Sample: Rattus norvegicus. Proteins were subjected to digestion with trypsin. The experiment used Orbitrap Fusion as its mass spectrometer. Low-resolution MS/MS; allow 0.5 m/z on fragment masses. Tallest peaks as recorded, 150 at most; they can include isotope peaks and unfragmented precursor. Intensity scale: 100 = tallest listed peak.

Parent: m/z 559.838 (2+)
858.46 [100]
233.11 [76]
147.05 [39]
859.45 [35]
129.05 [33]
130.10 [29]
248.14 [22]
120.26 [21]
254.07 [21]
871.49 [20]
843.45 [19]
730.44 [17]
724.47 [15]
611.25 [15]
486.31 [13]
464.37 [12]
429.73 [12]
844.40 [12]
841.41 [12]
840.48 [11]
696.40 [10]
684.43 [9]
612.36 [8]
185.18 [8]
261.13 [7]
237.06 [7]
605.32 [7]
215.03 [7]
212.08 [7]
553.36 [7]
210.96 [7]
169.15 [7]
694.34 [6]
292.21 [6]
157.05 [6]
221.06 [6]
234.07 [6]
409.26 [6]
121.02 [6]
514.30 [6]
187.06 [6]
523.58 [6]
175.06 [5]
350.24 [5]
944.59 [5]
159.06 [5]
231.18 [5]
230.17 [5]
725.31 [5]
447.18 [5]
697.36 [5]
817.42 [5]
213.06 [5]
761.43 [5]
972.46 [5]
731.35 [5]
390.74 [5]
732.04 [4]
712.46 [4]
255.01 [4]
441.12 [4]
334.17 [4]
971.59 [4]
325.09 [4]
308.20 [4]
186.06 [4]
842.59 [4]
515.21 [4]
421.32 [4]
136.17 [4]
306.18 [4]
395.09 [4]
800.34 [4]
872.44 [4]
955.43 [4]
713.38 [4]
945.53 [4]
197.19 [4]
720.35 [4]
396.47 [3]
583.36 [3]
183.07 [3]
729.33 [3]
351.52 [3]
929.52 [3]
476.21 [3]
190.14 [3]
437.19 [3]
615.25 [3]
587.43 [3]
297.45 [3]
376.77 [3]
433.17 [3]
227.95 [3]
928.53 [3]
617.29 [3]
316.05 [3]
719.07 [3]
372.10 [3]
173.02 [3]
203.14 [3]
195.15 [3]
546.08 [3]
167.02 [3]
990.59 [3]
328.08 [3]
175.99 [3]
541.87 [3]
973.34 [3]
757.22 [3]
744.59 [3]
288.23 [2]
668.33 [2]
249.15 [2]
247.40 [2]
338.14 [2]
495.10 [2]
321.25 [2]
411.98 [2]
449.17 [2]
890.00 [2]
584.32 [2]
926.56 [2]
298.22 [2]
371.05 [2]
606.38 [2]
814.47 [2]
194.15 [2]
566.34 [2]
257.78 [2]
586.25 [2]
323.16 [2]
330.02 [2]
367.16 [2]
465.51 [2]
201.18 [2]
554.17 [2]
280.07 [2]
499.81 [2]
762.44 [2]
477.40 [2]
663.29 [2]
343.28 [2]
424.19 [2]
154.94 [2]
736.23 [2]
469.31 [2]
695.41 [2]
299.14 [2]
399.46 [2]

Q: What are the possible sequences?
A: FLPRPLFTK
Match confidence: 0.99

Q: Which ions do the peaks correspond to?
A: 129.05 y(1)-18; 147.05 y(1); 230.17 y(2)-18; 233.11 a(2); 248.14 y(2); 261.13 b(2); 429.73 y(7)(2+); 486.31 y(8)(2+) or a(4); 514.30 b(4); 605.32 y(5); 606.38 y(5) 13C; 611.25 b(5); 612.36 b(5) 13C; 696.40 a(6); 724.47 b(6); 725.31 b(6) 13C; 761.43 y(6); 762.44 y(6) 13C; 840.48 y(7)-18; 841.41 y(7)-17; 842.59 y(7)-17 13C; 843.45 a(7); 858.46 y(7); 859.45 y(7) 13C; 871.49 b(7); 872.44 b(7) 13C; 971.59 y(8); 972.46 b(8); 973.34 b(8) 13C

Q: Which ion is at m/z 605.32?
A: Peak at m/z 605.32, assigned y(5): the last 5 residues (PLFTK), charge 1+.

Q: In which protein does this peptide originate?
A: Glutathione S-transferase Mu 7 (Gstm7, P08009), residues 203 to 211 (shared; other genes: 1).